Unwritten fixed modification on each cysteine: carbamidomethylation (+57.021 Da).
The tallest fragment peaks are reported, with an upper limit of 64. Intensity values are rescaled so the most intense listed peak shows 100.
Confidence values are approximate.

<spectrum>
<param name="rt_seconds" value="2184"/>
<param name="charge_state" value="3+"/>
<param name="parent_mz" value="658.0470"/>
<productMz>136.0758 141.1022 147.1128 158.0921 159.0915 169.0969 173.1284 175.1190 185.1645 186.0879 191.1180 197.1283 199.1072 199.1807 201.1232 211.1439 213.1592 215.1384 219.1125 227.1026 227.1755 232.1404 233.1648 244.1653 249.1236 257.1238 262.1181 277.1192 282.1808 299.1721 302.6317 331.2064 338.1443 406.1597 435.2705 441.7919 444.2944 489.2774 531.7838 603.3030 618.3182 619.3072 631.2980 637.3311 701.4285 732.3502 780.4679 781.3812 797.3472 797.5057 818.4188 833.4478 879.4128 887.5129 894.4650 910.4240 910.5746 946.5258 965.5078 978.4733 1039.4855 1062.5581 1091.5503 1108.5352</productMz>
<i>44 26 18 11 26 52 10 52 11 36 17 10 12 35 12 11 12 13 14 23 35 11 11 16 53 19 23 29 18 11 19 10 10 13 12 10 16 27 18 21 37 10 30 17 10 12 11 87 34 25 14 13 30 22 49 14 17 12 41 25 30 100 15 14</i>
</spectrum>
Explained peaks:
175.1190  y1 +R
489.2774  y4 +NLS
618.3182  y5 +E
781.3812  y6 +Y
894.4650  y7 +I
965.5078  y8 +A
1062.5581  y9 +P
531.7838  y9++
910.5746  b8
158.0921  y1-NH3
780.4679  b7-NH3
282.1808  LPA internal
299.1721  IAN internal
136.0758  immonium Y
Candidate: KKELIANLPAIYENLSR
Reliability: 0.90
Modified residues: none
Monoisotopic mass: 1971.1153 Da
Share of listed intensity explained: 35%
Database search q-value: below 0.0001
Protein: Receptor Mediated Endocytosis family member (EmuJ_000851900, A0A068Y8S1)
Protein's organism: Echinococcus multilocularis
Order not fixed by the main ion series: K1-L8, N14-S16

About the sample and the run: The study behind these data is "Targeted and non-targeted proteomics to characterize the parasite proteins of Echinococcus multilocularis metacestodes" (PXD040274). Organism of origin: Echinococcus multilocularis. Sample details: material: metacestode vesicle tissue; method: nanoLC C18, Q Exactive, data-dependent label-free. Digestion protease: trypsin. MS2 fragmentation method: HCD.